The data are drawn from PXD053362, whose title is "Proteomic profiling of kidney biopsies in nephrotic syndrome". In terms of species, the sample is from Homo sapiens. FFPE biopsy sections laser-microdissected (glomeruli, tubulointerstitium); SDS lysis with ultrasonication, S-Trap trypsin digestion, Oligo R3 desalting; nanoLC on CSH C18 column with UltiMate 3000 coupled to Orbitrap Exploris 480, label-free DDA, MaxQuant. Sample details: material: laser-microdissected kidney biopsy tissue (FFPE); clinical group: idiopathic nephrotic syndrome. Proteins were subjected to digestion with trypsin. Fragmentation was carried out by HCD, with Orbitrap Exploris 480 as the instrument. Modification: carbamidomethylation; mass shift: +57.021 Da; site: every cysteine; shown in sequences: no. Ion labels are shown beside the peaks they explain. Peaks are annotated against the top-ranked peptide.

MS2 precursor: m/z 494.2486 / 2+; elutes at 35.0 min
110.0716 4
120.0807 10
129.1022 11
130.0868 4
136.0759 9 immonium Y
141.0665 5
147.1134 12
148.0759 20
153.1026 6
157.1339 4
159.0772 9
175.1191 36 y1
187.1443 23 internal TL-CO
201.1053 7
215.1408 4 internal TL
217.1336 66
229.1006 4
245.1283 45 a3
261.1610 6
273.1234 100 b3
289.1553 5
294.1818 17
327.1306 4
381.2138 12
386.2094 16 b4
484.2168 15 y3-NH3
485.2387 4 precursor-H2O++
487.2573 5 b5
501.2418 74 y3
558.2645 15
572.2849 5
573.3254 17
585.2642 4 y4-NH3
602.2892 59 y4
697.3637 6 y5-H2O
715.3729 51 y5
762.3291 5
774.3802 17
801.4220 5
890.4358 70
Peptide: GNTLTYYR, 80%; GTNLTYYR, 5%; something else, 15%
Precursor neutral mass: 986.483 Da